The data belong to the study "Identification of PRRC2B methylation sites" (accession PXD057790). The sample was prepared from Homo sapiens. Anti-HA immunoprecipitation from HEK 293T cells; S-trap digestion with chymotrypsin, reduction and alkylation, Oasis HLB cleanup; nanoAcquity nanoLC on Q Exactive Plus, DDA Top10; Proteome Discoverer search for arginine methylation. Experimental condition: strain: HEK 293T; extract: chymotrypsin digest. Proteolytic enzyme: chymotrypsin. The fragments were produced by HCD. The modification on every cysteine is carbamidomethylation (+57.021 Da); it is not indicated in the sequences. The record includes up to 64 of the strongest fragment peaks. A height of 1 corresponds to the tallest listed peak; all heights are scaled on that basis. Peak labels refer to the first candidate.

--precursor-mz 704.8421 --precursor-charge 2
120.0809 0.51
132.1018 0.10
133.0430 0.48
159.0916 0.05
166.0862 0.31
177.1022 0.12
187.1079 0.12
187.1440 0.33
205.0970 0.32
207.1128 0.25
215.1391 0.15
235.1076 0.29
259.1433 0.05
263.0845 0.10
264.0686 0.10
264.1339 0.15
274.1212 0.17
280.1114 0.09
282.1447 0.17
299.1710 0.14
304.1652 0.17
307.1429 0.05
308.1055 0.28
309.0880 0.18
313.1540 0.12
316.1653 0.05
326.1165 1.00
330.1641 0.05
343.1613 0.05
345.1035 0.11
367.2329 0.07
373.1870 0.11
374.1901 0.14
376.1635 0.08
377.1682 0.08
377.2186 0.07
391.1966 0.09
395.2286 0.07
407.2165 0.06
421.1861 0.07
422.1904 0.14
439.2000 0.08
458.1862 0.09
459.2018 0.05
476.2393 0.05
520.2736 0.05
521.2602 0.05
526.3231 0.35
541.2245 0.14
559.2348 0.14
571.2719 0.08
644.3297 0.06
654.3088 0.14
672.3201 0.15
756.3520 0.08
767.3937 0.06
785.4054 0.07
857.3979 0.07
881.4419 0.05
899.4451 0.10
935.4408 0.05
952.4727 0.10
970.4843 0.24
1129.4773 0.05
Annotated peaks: [(166.0862, "y1"), (326.1165, "y2"), (439.2000, "y3"), (215.1391, "b2"), (330.1641, "b3"), (559.2348, "b6"), (672.3201, "b7"), (785.4054, "b8"), (899.4451, "b9"), (970.4843, "b10"), (308.1055, "y2-H2O"), (541.2245, "b6-H2O"), (654.3088, "b7-H2O"), (767.3937, "b8-H2O"), (881.4419, "b9-H2O"), (952.4727, "b10-H2O"), (187.1440, "a2"), (299.1710, "int INA"), (343.1613, "int LDGG"), (345.1035, "int DGGD"), (459.2018, "int NALC"), (120.0809, "immonium F"), (133.0430, "immonium C(cam)")]
Candidate: TLDGGDIINALCF 0.99
Modifications: only the fixed ones | Formula: C61H97N15O21S | Monoisotopic mass: 1407.6704 Da | Error: -0.5 ppm | Intensity explained: 51% | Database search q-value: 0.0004 | Protein's organism: Homo sapiens | Observed mass: 1407.670 Da